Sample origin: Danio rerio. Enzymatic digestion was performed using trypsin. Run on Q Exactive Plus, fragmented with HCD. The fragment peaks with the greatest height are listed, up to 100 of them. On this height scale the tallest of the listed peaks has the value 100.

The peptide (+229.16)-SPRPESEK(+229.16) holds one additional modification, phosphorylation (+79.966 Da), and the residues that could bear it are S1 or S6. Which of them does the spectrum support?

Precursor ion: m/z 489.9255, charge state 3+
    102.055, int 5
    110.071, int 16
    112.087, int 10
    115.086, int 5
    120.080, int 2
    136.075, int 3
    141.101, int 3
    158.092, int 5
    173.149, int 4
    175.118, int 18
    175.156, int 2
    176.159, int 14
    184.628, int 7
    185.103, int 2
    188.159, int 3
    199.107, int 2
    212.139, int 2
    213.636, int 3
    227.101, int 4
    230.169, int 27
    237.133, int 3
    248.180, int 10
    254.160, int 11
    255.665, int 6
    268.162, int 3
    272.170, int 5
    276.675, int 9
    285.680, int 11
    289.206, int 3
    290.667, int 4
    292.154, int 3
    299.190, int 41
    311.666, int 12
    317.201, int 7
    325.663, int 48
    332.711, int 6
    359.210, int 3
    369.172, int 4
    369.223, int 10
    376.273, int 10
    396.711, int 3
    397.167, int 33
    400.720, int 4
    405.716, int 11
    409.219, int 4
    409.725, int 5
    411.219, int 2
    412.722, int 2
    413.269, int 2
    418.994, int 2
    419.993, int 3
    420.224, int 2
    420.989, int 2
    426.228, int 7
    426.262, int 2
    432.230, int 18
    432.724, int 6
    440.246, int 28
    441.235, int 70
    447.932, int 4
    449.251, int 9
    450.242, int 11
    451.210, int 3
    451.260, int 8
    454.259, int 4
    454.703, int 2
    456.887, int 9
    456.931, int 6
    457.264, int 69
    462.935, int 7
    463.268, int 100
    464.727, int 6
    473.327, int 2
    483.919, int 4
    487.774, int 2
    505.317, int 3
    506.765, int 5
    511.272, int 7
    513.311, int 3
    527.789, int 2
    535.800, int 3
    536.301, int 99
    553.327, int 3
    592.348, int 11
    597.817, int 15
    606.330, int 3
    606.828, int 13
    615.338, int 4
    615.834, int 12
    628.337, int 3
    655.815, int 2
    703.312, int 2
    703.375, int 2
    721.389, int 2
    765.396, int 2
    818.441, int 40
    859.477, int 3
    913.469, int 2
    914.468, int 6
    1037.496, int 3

The site of modification is S1; the peptide is (+229.16)-S(+79.97)PRPESEK(+229.16). On the basis of b3(2+) at 325.663, y7(2+) at 536.301 and y5 at 818.441, the site that fits is S1, not S6.

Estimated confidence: 0.99
Labelled peaks: 102.055 immonium E, 112.087 immonium R-17, 230.169 cleaved tag, 276.675 b3-98(2+), 325.663 b3(2+), 369.172 a1, 376.273 y1, 397.167 b1, 400.720 y5-18(2+), 409.725 y5(2+), 457.264 p-98(3+), 483.919 p-18(3+), 487.774 y6(2+), 505.317 y2, 527.789 y7-17(2+), 536.301 y7(2+), 592.348 y3, 703.375 y4-18, 721.389 y4, 818.441 y5